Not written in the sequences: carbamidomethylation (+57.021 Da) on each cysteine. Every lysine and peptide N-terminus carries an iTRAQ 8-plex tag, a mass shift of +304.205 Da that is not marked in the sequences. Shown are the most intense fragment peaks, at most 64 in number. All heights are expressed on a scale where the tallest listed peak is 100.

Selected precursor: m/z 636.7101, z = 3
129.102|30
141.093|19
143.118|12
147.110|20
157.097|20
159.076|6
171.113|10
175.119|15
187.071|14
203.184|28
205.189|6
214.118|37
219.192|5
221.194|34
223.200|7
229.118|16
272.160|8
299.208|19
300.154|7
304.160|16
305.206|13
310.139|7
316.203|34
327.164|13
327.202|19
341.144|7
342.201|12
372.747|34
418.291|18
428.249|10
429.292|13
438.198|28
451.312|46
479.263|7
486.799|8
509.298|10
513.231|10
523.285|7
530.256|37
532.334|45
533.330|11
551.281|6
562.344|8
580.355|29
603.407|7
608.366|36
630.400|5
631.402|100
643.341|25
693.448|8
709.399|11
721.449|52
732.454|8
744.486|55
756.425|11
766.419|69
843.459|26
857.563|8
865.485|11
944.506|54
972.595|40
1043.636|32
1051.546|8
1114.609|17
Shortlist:
1) LNVILDAVGEEK (high, 99%)
Elemental formula: C71[13C]14H146N20[15N]2O26
Precursor error: -5.5 ppm
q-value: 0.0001
Peaks accounted for:
internal LDA 300.154
internal NVI 327.202
internal ILD 342.201
b1 418.291
y1 451.312
b2 532.334
y2-18 562.344
y2 580.355
a3 603.407
b3 631.402
y3 709.399
b4 744.486
y4 766.419
b5 857.563
y5 865.485
b6 972.595
b7 1043.636
y7 1051.546

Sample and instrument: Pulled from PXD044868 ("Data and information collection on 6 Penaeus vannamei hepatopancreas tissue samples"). Species sampled: Penaeus vannamei. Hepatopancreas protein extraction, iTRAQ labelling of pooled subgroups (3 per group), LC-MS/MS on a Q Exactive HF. Experimental condition: material: hepatopancreas; treatment: white spot syndrome virus infection; time: 12 h post infection. Digestion protease: trypsin. What were the spectra measured on? Q Exactive HF.